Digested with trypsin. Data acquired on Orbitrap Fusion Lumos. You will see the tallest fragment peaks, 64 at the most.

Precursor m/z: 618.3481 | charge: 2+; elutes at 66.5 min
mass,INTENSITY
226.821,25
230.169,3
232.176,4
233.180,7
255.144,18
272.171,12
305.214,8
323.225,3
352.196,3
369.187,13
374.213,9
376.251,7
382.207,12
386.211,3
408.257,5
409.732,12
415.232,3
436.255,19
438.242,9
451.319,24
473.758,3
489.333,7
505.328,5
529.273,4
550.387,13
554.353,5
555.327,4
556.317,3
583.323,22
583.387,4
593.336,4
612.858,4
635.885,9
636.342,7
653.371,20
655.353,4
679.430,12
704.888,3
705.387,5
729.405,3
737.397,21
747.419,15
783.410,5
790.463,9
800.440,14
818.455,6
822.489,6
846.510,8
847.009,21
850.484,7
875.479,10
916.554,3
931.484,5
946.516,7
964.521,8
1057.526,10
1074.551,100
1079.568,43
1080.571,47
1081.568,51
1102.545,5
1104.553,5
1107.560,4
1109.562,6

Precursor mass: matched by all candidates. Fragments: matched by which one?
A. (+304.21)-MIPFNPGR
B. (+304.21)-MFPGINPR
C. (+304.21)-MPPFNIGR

(+304.21)-MFPGINPR, option B.

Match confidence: near certain
Matched peaks: [(272.171, "y2"), (386.211, "y3"), (556.317, "y5"), (653.371, "y6"), (800.440, "y7"), (436.255, "b1"), (583.323, "b2"), (737.397, "b4"), (850.484, "b5"), (964.521, "b6"), (255.144, "y2-NH3"), (369.187, "y3-NH3"), (636.342, "y6-NH3"), (783.410, "y7-NH3"), (946.516, "b6-H2O"), (408.257, "a1"), (555.327, "a2"), (822.489, "a5"), (382.207, "int PGIN"), (415.232, "int FPGI"), (305.214, "intact tag")]
Another precursor seems to contribute: (+304.21)-ALEEAGAEVEVK(+304.21), charge 3, m/z 618.35; its peaks: y1 451.319, b2 489.333, y2 550.387, y3 679.430, b4 747.419, b5 818.455, b6 875.479